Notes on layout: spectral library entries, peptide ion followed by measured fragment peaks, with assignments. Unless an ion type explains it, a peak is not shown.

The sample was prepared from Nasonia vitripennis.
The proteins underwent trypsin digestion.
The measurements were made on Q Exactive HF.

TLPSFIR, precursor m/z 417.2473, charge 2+
<pre>
70.066 (36) "immonium P"
74.060 (5) "a1"
86.097 (76) "immonium L/I"
120.081 (40) "immonium F"
157.096 (4) "internal-PS-CO"
158.092 (2) "y1-NH3"
175.118 (22) "y1"
185.091 (2) "internal-PS"
187.144 (100) "a2"
197.128 (7) "b2-H2O"
215.138 (17) "b2"
271.175 (2) "y2-NH3"
288.202 (5) "y2"
310.181 (48) "y5++"
332.160 (1) "internal-PSF"
435.269 (6) "y3"
522.303 (18) "y4"
602.333 (2) "y5-NH3"
619.354 (38) "y5"
</pre>
Confidence in the match: 98%

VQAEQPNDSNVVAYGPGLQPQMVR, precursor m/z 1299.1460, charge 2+
<pre>
201.087 (3) "internal-AE"
211.107 (5) "b2-NH3"
228.134 (21) "b2"
258.108 (3) "internal-EQ"
274.186 (3) "y2"
299.170 (12) "b3"
327.129 (6) "internal-PND"
329.146 (16) "internal-QAE"
400.219 (3) "a4"
405.227 (4) "y3"
428.212 (12) "b4"
457.200 (5) "internal-QAEQ"
528.203 (6) "internal-PNDSN"
538.260 (4) "b5-H2O"
539.248 (5) "b5-NH3"
556.271 (11) "b5"
627.271 (16) "internal-PNDSNV"
630.337 (63) "y5"
758.395 (24) "y6"
871.479 (4) "y7"
882.395 (3) "b8"
928.507 (4) "y8"
1021.509 (8) "y19++"
1025.553 (43) "y9"
1065.544 (4) "y10-NH3"
1076.532 (6) "y20-H2O++"
1082.574 (100) "y10"
1164.531 (3) "b11-H2O"
1165.517 (6) "b11-NH3"
1182.535 (11) "b11"
1245.637 (53) "y11"
1263.592 (3) "b12-H2O"
1264.592 (4) "b12-H2O M+1"
1281.608 (10) "b12"
1316.674 (76) "y12"
1352.639 (4) "b13"
1415.741 (44) "y13"
1498.681 (3) "b14-NH3"
1514.812 (12) "y14"
1628.848 (9) "y15"
1715.885 (14) "y16"
1830.923 (6) "y17"
1944.970 (4) "y18"
2024.985 (5) "y19-NH3"
2042.002 (57) "y19"
</pre>
Confidence in the match: 99%

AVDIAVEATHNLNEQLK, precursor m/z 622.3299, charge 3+
<pre>
129.102 (16) "y1-H2O"
130.086 (10) "y1-NH3"
143.118 (100) "a2"
147.112 (14) "y1"
171.112 (52) "b2"
185.129 (3) "internal-IA"
201.123 (46) "internal-DI-CO"
215.102 (7) "internal-VD"
229.118 (27) "internal-DI"
260.196 (10) "y2"
286.139 (52) "b3"
300.155 (40) "internal-DIA"
371.229 (10) "y3-NH3"
388.252 (2) "y3"
399.222 (12) "b4"
498.266 (7) "y8++"
575.309 (2) "y10-H2O++"
584.306 (9) "y10++"
631.337 (9) "y5"
639.824 (9) "y11-H2O++"
640.318 (4) "y11-NH3++"
648.829 (15) "y11++"
689.356 (8) "y12-H2O++"
698.364 (25) "b7"
725.371 (3) "y13-NH3++"
733.883 (41) "y13++"
744.423 (8) "y6"
790.424 (9) "y14++"
790.921 (10) "y14++ M+1"
839.426 (8) "y15-NH3++"
847.939 (38) "y15++"
858.467 (20) "y7"
995.531 (20) "y8"
1096.570 (20) "y9"
1167.607 (14) "y10"
1296.648 (15) "y11"
1395.724 (4) "y12"
</pre>
Confidence in the match: 99%

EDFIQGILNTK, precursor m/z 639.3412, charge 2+
<pre>
101.071 (12) "immonium Q"
102.055 (11) "a1"
120.081 (100) "immonium F"
129.102 (50) "y1-H2O"
130.086 (10) "y1-NH3"
147.112 (23) "y1"
199.180 (24) "internal-IL-CO"
216.098 (7) "internal-NT"
217.081 (7) "a2"
227.066 (14) "b2-H2O"
227.175 (11) "internal-IL"
228.134 (8) "internal-LN"
233.164 (28) "internal-FI-CO"
242.150 (9) "internal-IQ"
245.076 (54) "b2"
248.159 (13) "y2"
261.159 (11) "internal-FI"
299.171 (6) "internal-IQG"
345.176 (8) "y3-NH3"
362.203 (26) "y3"
374.133 (12) "b3-H2O"
378.223 (5) "y7-H2O++"
392.144 (36) "b3"
475.287 (30) "y4"
487.216 (6) "b4-H2O"
505.227 (5) "b4"
588.367 (6) "y5"
645.392 (61) "y6"
755.441 (11) "y7-H2O"
756.426 (46) "y7-NH3"
773.450 (32) "y7"
886.536 (18) "y8"
1033.606 (8) "y9"
</pre>
Confidence in the match: 99%